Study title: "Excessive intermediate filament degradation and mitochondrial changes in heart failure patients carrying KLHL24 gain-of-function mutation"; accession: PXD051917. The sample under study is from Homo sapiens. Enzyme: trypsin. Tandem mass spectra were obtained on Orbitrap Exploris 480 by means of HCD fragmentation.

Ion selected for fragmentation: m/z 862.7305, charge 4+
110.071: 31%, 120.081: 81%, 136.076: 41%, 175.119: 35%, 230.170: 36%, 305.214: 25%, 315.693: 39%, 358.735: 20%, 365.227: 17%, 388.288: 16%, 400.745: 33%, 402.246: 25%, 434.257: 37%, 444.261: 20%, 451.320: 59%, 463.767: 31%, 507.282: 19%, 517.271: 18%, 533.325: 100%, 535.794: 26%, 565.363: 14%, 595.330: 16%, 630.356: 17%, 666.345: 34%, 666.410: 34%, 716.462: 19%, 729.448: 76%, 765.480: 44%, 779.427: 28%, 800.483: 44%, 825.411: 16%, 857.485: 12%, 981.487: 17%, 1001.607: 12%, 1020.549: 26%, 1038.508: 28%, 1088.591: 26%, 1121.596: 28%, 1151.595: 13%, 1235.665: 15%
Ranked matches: {"[TMTpro]-EVPVASGSGFIVSEDGLIVTNAHVVTNK[TMTpro]": "90%"}
Formula: C141[13C]14H253N35[15N]4O48; Theoretical neutral mass: 3446.8906 Da; Mass error: +0.7 ppm; Explained intensity: 49%; Source protein: Serine protease HTRA1 (HTRA1, Q92743); Residues whose order the peaks leave open: P3-V4, S6-G9, I11-A22, H23-V24
Matched peaks:
533.33	b2
120.08	imm F
729.45	b4
451.32	y1
765.48	y4
800.48	b5
434.26	b1
666.41	y3
110.07	imm H
1088.59	b9
305.21	tag ion
1235.67	b10
565.36	y2
1001.61	y6